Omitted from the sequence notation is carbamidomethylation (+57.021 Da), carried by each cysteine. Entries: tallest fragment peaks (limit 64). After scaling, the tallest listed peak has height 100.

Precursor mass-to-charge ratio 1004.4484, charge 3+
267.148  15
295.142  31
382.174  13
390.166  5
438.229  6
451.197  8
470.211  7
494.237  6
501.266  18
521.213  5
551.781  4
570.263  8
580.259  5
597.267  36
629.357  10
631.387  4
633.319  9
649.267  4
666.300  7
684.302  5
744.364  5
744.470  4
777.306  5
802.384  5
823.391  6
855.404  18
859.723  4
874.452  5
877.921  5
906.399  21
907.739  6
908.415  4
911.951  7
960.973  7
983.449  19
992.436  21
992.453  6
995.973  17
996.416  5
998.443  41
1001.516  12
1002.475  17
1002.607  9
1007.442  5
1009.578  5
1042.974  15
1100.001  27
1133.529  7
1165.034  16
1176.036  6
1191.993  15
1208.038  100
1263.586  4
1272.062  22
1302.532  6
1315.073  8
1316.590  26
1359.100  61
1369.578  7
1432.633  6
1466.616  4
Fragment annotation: 501.266 -> y4; 629.357 -> y5; 874.452 -> y7; 551.781 -> y9(2+); 633.319 -> y10(2+); 855.404 -> y14(2+); 911.951 -> y15(2+); 1042.974 -> y17(2+); 1100.001 -> y18(2+); 1208.038 -> y20(2+); 1272.062 -> y21(2+); 1359.100 -> y23(2+); 906.399 -> y23(3+); 1432.633 -> y24(2+); 295.142 -> b2; 382.174 -> b3; 597.267 -> b5; 684.302 -> b6; 1302.532 -> b11; 1176.036 -> y20-CH4SO(2+); 451.197 -> b4-H2O; 267.148 -> a2; 998.443 -> p-H2O(3+)
Rank 1: FFSSQSENDM(+15.99)ISLDEYVENMKPEQK
Est. probability: 0.99
Alternatives: none
PTMs: oxidation on M10 | Elemental formula: C129H195N31O48S2 | Monoisotopic mass: 3010.3212 Da | Explained intensity: 61% | Bonds covered: 15 of 24 | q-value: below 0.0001 | Measured neutral mass: 3010.323 Da | Residues the ladder does not order: D9-M10, S12-E15, V17-E18, N19-M20, P22-K25

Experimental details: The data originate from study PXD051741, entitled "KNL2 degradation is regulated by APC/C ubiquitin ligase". Species sampled: Arabidopsis thaliana. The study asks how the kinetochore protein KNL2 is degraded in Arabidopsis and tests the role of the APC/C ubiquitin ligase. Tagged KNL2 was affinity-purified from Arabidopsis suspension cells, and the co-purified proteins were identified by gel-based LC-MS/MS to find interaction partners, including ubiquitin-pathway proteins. Sample conditions: extract: IgG bead affinity purification, in-gel tryptic digest. Digestion protease: trypsin. Acquired on maXis.